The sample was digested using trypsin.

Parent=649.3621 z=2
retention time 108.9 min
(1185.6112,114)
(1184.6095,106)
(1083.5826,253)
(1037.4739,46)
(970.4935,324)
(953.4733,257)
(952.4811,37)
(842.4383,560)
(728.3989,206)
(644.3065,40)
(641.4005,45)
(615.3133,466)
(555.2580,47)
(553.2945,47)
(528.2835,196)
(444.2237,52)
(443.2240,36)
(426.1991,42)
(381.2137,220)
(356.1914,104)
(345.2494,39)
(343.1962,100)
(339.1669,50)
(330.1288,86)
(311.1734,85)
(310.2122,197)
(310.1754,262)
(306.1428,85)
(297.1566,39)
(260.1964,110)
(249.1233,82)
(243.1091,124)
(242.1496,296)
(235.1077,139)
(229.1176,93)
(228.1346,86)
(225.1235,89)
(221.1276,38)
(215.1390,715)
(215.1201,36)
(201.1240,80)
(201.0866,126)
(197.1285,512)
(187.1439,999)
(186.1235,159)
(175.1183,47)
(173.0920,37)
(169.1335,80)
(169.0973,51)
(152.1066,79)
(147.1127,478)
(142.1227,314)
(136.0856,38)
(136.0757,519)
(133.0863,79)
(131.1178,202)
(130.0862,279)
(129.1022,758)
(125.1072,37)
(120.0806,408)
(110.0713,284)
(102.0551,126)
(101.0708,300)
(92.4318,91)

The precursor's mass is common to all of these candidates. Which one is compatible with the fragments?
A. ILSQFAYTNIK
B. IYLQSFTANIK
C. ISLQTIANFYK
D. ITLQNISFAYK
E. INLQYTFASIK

Best fit: D
A count of matched b and y ions gives 3 for A, 3 for B, 4 for C, 10 for D and 4 for E.

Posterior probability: 99%
Fragment assignments:
| m/z | ion |
|---|---|
| 101.0708 | Imm-Q |
| 120.0806 | Imm-F |
| 129.1022 | y1-H2O |
| 130.0862 | y1-NH3 |
| 136.0757 | Imm-Y |
| 147.1127 | y1 |
| 187.1439 | a2 |
| 197.1285 | b2-H2O |
| 201.1240 | IS internal |
| 215.1390 | b2 |
| 228.1346 | NI internal |
| 235.1077 | SF internal |
| 242.1496 | LQ internal |
| 243.1091 | QN internal |
| 306.1428 | SFA internal |
| 310.1754 | y2 |
| 310.2122 | b3-H2O |
| 343.1962 | TLQ internal |
| 356.1914 | y6-NH3(2+) |
| 381.2137 | y3 |
| 443.2240 | QNIS internal |
| 528.2835 | y4 |
| 553.2945 | b5-NH3 |
| 615.3133 | y5 |
| 728.3989 | y6 |
| 842.4383 | y7 |
| 952.4811 | y8-H2O |
| 953.4733 | y8-NH3 |
| 970.4935 | y8 |
| 1083.5826 | y9 |